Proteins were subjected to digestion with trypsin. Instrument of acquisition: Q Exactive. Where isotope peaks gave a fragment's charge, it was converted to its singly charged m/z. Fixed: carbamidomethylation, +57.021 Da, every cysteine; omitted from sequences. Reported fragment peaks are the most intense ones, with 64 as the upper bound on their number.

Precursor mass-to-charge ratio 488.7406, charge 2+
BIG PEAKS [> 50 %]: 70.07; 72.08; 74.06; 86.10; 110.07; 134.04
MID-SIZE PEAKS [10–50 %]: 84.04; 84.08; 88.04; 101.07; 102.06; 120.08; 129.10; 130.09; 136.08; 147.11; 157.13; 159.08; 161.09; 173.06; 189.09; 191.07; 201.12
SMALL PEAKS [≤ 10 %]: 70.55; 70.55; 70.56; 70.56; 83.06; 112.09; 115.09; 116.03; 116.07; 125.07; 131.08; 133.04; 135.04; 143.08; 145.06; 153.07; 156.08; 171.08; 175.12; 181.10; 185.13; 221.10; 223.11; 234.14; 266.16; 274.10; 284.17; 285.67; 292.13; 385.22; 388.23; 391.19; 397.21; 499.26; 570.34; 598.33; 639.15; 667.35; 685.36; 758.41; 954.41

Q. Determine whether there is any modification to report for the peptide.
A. No, there is none to report.

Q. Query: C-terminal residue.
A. That is aspartate (D).

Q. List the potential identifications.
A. DLRNVSTGD
Match probability: 99%

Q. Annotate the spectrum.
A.
- immonium V, 72.08
- immonium T, 74.06
- immonium L/I, 86.10
- a(1), 88.04
- immonium R-NH3, 112.09
- y(1)-H2O, 116.03
- y(1), 134.04
- y(2)-H2O, 173.06
- y(2), 191.07
- a(2), 201.12
- y(3)-H2O, 274.10
- b(3), 385.22
- b(4), 499.26
- a(5), 570.34
- b(5), 598.33
- b(6)-H2O, 667.35
- b(6), 685.36

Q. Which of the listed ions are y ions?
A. y1 and y2.

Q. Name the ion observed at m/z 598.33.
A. Peak m/z 598.33 -> b(5): the first 5 residues (DLRNV), charge 1+.

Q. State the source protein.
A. Keratin, type I cytoskeletal 10 (KRT10, P13645), residues 293 to 301.

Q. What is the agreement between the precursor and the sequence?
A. The mass error is +4.6 ppm, as the calculated m/z is 488.7383.